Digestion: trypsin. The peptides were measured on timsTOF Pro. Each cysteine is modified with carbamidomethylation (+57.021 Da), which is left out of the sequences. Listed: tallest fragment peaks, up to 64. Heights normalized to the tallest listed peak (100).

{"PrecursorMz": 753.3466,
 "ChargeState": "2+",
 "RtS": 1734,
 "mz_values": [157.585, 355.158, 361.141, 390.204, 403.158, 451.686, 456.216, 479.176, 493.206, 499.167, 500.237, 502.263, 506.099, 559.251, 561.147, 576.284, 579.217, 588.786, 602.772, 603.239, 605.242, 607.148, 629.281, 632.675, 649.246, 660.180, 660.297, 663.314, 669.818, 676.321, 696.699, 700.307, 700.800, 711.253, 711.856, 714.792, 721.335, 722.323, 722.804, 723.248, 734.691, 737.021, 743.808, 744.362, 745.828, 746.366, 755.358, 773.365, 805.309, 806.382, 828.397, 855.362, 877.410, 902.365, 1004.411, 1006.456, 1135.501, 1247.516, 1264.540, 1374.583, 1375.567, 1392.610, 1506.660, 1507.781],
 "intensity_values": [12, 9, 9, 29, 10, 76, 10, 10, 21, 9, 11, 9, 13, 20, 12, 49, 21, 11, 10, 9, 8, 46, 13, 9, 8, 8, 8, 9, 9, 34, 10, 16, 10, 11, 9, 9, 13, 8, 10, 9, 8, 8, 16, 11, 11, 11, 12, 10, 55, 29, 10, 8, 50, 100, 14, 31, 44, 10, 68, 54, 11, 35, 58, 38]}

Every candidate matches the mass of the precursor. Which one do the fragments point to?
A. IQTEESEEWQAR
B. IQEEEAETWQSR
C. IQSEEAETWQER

(B)
The b and y ions that match come to 2 for A, 11 for B and 2 for C.

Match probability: 0.99
Labelled peaks:
m/z 390.204: y3+
m/z 500.237: b4+
m/z 559.251: y4-NH3+
m/z 576.284: y4+
m/z 629.281: b5+
m/z 700.307: b6+
m/z 806.382: y6+
m/z 877.410: y7+
m/z 1006.456: y8+
m/z 1135.501: y9+
m/z 1247.516: y10-NH3+
m/z 1264.540: y10+
m/z 1374.583: y11-H2O+
m/z 1375.567: y11-NH3+
m/z 1392.610: y11+